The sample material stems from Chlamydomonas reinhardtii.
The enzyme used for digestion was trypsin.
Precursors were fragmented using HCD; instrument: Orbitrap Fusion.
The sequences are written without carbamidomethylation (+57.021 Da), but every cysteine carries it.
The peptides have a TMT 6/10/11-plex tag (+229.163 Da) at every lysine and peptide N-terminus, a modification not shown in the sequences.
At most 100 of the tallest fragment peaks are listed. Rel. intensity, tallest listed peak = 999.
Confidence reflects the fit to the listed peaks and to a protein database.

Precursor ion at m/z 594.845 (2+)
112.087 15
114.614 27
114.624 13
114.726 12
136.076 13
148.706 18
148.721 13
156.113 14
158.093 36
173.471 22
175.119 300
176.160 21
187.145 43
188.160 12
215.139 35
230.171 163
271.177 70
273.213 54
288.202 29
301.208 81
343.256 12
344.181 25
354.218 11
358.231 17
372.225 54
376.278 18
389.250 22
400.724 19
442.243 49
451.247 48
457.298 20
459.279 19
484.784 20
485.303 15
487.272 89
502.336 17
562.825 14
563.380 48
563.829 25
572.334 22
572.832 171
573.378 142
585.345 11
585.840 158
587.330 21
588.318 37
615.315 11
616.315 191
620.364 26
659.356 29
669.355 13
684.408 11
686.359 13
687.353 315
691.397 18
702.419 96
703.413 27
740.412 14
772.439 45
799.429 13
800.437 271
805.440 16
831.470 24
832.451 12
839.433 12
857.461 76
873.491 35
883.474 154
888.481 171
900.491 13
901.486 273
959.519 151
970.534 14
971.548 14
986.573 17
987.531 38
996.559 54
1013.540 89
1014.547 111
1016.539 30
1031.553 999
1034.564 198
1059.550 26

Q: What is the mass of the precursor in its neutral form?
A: A neutral mass of 1187.675 Da follows from (m/z − 1.00728) × 2.

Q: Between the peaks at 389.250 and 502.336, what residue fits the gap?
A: Between the peaks lies a gap of 113.086, matching leucine or isoleucine (L/I), for which the residue mass is 113.084.

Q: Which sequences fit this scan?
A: AGEEALTIR (near certain)

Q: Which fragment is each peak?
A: imm R-17 112.087 | y1-17 158.093 | y1 175.119 | internal LT-28 187.145 | internal LT 215.139 | intact tag 230.171 | y2-17 271.177 | a1 273.213 | y2 288.202 | b1 301.208 | b2 358.231 | y3-17 372.225 | y3 389.250 | a3 459.279 | y4-17 485.303 | b3 487.272 | y4 502.336 | y5 573.378 | parent-18^2 585.840 | a4 588.318 | b4 616.315 | a5 659.356 | y6-18 684.408 | b5 687.353 | y6 702.419 | a6 772.439 | b6 800.437 | y7 831.470 | a7 873.491 | b7-18 883.474 | y8 888.481 | b7 901.486 | b8-18 996.559

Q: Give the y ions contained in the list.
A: y1, y2, y3, y4, y5, y6, y7 and y8.